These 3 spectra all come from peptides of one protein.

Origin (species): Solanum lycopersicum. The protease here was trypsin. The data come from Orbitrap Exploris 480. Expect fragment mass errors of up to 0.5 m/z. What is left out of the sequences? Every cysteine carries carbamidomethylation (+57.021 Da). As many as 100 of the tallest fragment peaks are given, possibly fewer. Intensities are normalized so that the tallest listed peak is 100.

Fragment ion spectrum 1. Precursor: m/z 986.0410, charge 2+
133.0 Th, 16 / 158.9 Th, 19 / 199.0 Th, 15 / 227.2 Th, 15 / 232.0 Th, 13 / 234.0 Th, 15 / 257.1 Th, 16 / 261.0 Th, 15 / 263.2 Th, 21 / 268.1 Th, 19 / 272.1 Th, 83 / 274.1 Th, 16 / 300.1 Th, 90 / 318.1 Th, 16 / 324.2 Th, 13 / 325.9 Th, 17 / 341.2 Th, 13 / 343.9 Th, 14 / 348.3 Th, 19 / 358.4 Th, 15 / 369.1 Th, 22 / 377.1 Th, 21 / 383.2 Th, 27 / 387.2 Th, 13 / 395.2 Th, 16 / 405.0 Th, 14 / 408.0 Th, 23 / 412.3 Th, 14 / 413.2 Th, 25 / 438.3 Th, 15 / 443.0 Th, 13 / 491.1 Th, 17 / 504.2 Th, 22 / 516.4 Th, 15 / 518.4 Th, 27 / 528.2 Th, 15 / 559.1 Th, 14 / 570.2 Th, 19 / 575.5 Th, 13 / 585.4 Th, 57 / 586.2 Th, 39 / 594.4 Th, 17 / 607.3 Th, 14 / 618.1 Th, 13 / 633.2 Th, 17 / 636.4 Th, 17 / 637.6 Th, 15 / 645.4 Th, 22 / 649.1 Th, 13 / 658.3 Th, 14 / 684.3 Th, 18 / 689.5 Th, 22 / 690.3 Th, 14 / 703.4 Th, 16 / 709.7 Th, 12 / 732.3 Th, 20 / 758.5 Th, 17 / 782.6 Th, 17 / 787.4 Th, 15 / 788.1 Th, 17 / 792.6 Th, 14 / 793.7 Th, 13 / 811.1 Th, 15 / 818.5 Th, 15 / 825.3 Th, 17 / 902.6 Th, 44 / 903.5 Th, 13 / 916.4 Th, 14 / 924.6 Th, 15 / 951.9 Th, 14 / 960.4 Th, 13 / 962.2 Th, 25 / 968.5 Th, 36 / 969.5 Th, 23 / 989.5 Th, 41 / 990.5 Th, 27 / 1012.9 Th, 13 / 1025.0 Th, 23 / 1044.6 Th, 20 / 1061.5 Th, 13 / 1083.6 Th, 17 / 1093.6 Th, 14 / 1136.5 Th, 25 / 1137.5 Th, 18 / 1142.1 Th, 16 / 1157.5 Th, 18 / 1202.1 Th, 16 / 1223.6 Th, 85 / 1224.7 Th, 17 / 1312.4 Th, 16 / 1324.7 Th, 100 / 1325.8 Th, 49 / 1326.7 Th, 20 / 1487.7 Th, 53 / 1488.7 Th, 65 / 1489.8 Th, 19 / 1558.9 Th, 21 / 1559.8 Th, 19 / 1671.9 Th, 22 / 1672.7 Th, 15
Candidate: WILAYTSFSGLFPLLSR (firm, 99%)
Peak assignments:
ion	m/z
y12	1324.7
b2	300.1
y11	1223.6
a2	272.1
y5	585.4
y13	1487.7
y12 M+1	1325.8
y8	902.6
y9	989.5
y9 M+1	990.5
b3	413.2
y10	1136.5
y15	1671.9
y14	1558.9
y6	732.3
y14 M+1	1559.8
y10 M+1	1137.5
y11 M+1	1224.7
b3-H2O	395.2
y15 M+1	1672.7
y8 M+1	903.5

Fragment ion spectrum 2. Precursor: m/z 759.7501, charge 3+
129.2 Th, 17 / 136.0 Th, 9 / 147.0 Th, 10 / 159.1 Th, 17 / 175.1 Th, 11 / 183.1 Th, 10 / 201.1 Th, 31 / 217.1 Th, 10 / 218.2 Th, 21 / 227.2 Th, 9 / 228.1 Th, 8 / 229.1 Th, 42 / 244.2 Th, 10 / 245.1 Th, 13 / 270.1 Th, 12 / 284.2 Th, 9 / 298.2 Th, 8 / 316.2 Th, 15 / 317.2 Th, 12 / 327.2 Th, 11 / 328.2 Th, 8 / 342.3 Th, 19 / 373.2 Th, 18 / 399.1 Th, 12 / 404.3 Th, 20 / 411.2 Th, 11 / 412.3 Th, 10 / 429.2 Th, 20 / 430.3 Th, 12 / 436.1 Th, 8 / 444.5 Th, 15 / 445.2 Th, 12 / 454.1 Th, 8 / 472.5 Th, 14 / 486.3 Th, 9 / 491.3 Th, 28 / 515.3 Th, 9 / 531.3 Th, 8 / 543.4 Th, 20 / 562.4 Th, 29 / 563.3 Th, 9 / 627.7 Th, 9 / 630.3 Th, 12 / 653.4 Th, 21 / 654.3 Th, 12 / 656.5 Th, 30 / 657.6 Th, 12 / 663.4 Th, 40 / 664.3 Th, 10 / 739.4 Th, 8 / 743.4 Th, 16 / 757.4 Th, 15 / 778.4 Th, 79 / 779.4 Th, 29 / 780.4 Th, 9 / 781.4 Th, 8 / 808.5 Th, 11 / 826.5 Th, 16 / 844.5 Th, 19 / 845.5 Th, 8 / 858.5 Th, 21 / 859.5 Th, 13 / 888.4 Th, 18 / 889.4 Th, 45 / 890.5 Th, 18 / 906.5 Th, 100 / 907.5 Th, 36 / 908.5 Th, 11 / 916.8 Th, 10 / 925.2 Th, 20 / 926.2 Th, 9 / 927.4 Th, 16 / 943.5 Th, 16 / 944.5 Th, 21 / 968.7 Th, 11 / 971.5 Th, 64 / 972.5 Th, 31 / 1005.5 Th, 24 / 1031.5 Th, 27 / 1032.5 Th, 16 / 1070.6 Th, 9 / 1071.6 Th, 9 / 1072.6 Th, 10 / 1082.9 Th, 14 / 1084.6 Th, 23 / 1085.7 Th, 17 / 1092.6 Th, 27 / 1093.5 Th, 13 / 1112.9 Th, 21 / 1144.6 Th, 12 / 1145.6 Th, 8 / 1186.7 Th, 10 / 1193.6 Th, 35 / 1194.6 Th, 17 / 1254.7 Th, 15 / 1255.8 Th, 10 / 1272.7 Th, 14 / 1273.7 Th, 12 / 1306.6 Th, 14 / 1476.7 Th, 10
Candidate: IDLSPFKGLITSVQDTASSVAK (firm, 99%)
Peak assignments:
ion	m/z
y9	906.5
y8	778.4
b9	971.5
y9-NH3	889.4
b2	229.1
y7	663.4
y9 M+1	907.5
y12	1193.6
b9 M+1	972.5
a2	201.1
y8 M+1	779.4
y6	562.4
y5	491.3
y11	1092.6
y10	1005.5
b10	1084.6
b8 or b16++	858.5
y2	218.2
b4	429.2
y18++	925.2
y4	404.3
b3	342.3
y9-NH3 M+1	890.5
y9-H2O	888.4
y1-H2O	129.2
b10 M+1	1085.7
y12 M+1	1194.6
a9	943.5
b12-H2O	1254.7
b12	1272.7
y21++	1082.9
y11 M+1	1093.5
y3	317.2
b12 M+1	1273.7
b4-H2O	411.2
y19++	968.7
y1	147.0
y7 M+1	664.3
y15	1476.7
b12-H2O M+1	1255.8
b9++	486.3
y6 M+1	563.3
y15++	739.4

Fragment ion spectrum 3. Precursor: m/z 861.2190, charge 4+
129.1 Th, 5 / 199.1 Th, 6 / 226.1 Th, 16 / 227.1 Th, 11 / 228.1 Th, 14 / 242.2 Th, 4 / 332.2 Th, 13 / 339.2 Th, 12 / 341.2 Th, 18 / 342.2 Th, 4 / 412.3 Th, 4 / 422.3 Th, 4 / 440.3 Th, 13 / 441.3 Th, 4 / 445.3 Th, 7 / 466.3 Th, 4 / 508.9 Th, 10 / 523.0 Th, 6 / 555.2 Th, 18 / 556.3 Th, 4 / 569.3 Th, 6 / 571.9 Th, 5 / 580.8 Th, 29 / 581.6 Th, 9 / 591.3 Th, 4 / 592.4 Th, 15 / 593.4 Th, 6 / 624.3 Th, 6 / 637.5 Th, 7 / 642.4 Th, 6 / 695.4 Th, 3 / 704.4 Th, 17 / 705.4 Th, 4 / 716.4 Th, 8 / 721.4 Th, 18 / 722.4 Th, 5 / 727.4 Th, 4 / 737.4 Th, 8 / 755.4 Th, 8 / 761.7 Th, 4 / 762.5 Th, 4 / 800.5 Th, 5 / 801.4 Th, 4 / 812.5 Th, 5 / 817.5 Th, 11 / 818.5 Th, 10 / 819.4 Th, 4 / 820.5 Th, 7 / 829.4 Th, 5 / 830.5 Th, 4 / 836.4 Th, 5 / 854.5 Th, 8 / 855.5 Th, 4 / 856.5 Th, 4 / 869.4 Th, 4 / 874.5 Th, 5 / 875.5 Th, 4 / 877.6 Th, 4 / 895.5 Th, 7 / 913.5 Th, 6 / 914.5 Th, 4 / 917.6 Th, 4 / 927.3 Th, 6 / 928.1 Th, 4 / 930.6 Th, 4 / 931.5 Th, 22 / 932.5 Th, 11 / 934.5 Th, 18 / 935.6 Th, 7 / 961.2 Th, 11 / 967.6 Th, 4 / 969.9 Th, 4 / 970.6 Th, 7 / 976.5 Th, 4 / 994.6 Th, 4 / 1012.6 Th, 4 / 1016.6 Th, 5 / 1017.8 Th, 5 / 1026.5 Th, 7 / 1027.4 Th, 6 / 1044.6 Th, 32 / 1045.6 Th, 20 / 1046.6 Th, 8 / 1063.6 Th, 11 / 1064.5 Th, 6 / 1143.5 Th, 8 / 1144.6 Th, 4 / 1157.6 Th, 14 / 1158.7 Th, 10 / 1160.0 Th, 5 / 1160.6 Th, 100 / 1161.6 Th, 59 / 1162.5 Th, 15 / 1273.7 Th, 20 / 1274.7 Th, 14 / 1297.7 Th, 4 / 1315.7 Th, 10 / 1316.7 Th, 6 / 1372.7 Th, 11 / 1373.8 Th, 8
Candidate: VQIKFEEGIIGTPQLTDSIVLPENVEFLGQK (firm, 99%)
Peak assignments:
ion	m/z
y10	1160.6
y10 M+1	1161.6
b9	1044.6
y10++	580.8
b8	931.5
y11	1273.7
y6	721.4
b3	341.2
y8	934.5
y6-NH3	704.4
y5	592.4
b10	1157.6
b2	228.1
y11 M+1	1274.7
y3	332.2
b8 M+1	932.5
y9	1063.6
y12	1372.7
b12	1315.7
b10 M+1	1158.7
y10-NH3 or y21++	1143.5
y12 M+1	1373.8
y7	820.5
y4	445.3
b8-H2O	913.5
y5 M+1	593.4
y9 M+1	1064.5
b12 M+1	1316.7
b7	874.5
y6 M+1	722.4
a9	1016.6
y1-H2O	129.1
y6-NH3 M+1	705.4
b12-H2O	1297.7
b8++	466.3

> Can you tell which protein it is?
Plastid lipid associated protein CHRC (ChrC, Q0ZPA3).

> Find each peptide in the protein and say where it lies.
WILAYTSFSGLFPLLSR (154-170), VQIKFEEGIIGTPQLTDSIVLPENVEFLGQK (221-251), IDLSPFKGLITSVQDTASSVAK (252-273).

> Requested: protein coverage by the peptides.
70 of 326 residues covered (21%).